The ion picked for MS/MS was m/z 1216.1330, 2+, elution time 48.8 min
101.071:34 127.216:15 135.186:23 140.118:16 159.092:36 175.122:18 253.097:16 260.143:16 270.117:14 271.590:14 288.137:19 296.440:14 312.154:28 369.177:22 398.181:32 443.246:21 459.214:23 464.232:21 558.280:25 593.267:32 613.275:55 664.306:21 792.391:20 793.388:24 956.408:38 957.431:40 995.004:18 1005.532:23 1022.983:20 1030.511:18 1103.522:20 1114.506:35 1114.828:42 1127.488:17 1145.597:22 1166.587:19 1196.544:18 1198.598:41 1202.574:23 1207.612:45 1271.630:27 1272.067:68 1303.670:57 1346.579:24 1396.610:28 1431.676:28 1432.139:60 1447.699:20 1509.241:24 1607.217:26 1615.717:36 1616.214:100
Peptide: VTELDIQETVGQIVNKAEWMK
Certainty: probable, 90%
Alternative assignments: none found
Mods: none | Precursor mass error: +2.0 ppm | Explained intensity: 26% | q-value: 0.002 | Neutral mass: 2430.251 Da
Fragment matches: y11 (1303.670), p-NH3^2 (1207.612), imm W (159.092), imm Q (101.071), y4 (593.267), b3-H2O (312.154), b5 (558.280), b4 (443.246), y3 (464.232), y5 (664.306), y6 (792.391), y20^2 (1166.587), y17^2 (995.004), y2-H2O (260.143)

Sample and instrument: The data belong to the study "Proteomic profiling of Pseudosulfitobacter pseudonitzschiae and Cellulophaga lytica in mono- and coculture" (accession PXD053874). Species in the dataset: Cellulophaga lytica and Pseudosulfitobacter pseudonitzschiae. Sample conditions: material: cells from agar colonies; medium: RMAR agar (1.2% agar). Digestion of the proteins employed trypsin. The instrument was Orbitrap Exploris 480, and the fragmentation method was HCD.